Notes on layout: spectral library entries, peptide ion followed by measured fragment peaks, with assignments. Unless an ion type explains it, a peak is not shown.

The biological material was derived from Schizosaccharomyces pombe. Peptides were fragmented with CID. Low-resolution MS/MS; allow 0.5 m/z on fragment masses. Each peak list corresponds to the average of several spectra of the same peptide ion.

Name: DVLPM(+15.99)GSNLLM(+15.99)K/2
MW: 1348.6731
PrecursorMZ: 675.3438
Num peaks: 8
328.20 2 b3
511.80 100 y9^2+
568.30 22 y10^2+
666.60 5 parent-18^2+
778.50 2 y7
943.50 1 b9
1022.40 28 y9
1023.50 6 y9 iso1
Certainty: 0.99